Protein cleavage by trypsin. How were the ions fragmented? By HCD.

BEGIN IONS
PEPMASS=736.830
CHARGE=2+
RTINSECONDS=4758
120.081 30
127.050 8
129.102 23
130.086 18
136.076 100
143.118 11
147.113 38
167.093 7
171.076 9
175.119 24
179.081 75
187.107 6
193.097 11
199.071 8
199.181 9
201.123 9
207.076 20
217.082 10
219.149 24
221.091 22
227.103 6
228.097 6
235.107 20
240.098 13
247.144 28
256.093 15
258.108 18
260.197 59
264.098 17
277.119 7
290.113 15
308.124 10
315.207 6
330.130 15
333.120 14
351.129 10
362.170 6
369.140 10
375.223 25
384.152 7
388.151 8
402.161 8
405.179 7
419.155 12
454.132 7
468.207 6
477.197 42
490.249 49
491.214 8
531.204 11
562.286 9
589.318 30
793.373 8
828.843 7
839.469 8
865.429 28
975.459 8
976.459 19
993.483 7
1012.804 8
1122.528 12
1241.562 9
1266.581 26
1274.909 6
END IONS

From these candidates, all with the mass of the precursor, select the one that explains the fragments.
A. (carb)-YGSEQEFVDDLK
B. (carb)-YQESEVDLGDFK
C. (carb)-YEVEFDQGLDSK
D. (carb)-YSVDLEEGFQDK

Result: A, (carb)-YGSEQEFVDDLK. b and y ions with a match: 12 for A, 3 for B, 3 for C and 4 for D.

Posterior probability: 99%
Matched peaks: {"y1": 147.113, "y2": 260.197, "y3": 375.223, "y4": 490.249, "y5": 589.318, "y7": 865.429, "y8": 993.483, "y9": 1122.528, "y11": 1266.581, "b1": 207.076, "b2": 264.098, "b3": 351.129, "y1-H2O": 129.102, "y1-NH3": 130.086, "y8-NH3": 976.459, "b3-H2O": 333.120, "a1": 179.081, "SE-H2O internal": 199.071, "SE internal": 217.082, "FV-CO internal": 219.149, "EQ-H2O internal": 240.098, "FV internal": 247.144, "EQ internal": 258.108, "EF internal": 277.119, "VDD internal": 330.130, "FVD internal": 362.170, "GSEQ internal": 402.161, "QEF internal": 405.179, "FVDD internal": 477.197, "EFVD internal": 491.214, "immonium F": 120.081, "immonium Y": 136.076}